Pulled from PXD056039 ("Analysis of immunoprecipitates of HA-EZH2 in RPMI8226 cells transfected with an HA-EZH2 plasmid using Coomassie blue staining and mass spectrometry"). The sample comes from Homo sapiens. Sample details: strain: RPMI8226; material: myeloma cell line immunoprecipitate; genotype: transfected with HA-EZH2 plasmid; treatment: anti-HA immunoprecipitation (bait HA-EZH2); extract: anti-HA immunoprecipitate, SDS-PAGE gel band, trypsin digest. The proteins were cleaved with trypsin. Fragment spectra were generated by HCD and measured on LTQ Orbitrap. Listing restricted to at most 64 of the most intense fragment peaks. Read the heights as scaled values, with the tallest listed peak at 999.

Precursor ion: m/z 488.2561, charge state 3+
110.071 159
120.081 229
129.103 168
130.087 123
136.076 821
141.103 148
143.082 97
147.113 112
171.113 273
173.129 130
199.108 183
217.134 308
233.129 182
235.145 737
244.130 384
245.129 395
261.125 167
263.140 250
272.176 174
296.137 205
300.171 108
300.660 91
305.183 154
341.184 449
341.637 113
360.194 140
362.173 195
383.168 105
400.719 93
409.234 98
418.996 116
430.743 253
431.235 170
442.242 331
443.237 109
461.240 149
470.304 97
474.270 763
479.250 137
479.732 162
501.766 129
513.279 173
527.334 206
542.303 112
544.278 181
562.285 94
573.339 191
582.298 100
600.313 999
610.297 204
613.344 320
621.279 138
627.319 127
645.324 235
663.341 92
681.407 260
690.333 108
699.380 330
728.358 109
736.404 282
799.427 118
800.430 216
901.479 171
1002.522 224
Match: TPYVTTTVSAHSAK (secure, 99%)
Modified residues: none; Formula: C64H103N17O22; Calculated mass: 1461.7464 Da; Share of listed intensity explained: 53%; Backbone bonds with an ion: 11 of 13; Source protein: Gamma-tubulin complex component 2 (TUBGCP2, Q9BSJ2); Location: 37-50; Species: Homo sapiens; Observed mass: 1461.746 Da
Peak annotations: 147.113 y(1); 305.183 y(3); 442.242 y(4); 513.279 y(5); 600.313 y(6); 300.660 y(6)^2; 699.380 y(7); 800.430 y(8); 400.719 y(8)^2; 901.479 y(9); 1002.522 y(10); 501.766 y(10)^2; 199.108 b(2); 362.173 b(3); 461.240 b(4); 562.285 b(5); 663.341 b(6); 129.103 y(1)-H2O; 130.087 y(1)-NH3; 582.298 y(6)-H2O; 544.278 b(5)-H2O; 645.324 b(6)-H2O; 171.113 a(2); 233.129 internal PY-CO; 235.145 internal YV-CO; 261.125 internal PY; 263.140 internal YV; 296.137 internal SAH; 360.194 internal PYV; 383.168 internal SAHS; 110.071 imm(H); 136.076 imm(Y)